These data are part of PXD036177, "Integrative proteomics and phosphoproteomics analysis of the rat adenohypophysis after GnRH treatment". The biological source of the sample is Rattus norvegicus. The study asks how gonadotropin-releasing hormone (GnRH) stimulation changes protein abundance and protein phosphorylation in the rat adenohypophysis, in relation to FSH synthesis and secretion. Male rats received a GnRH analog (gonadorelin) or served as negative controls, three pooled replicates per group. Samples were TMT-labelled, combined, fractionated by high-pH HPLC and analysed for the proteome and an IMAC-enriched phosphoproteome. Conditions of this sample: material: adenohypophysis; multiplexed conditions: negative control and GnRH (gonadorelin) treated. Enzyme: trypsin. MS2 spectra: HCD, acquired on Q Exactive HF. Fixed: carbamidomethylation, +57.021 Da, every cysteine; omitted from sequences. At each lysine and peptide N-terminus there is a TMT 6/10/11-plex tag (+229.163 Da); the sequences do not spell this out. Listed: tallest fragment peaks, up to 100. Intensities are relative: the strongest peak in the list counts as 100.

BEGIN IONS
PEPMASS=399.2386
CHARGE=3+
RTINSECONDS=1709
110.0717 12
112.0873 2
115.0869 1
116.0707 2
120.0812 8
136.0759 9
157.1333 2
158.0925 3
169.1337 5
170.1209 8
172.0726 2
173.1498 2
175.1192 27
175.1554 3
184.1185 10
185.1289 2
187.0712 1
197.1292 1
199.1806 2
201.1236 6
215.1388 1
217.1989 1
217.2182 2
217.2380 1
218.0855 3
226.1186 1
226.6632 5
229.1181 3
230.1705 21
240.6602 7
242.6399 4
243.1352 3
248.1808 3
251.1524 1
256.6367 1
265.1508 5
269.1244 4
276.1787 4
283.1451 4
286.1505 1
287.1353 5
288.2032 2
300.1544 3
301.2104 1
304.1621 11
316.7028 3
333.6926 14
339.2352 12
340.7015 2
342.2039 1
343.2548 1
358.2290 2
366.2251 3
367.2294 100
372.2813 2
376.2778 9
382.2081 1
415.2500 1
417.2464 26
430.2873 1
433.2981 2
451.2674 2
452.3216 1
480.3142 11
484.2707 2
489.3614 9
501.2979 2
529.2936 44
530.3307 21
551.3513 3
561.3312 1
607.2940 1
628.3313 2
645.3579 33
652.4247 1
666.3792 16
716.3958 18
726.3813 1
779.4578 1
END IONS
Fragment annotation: y(1) 175.1192; y(2) 304.1621; y(3) 417.2464; y(4) 530.3307; y(5) 645.3579; y(6) 716.3958; b(1) 367.2294; b(1)++ 184.1185; b(2) 480.3142; b(2)++ 240.6602; b(3) 551.3513; b(3)++ 276.1787; b(4) 666.3792; b(4)++ 333.6926; b(5) 779.4578; y(1)-NH3 158.0925; y(2)-H2O 286.1505; y(2)-NH3 287.1353; y(5)-NH3 628.3313; a(1) 339.2352; a(2) 452.3216; internal IA-CO 157.1333; internal IA 185.1289; internal AD 187.0712; internal DI-CO 201.1236; internal IE-CO 215.1388; internal DI 229.1181; internal IE 243.1352; internal IAD 300.1544; internal DII 342.2039; Imm-H 110.0717; Imm-R-NH3 112.0873; intact tag 230.1705
Top candidate: HIADIIER
Confidence: secure
Modifications: only the fixed ones
Calculated mass: 1194.6924 Da
Precursor neutral mass: 1194.694 Da
Order taken from the database: none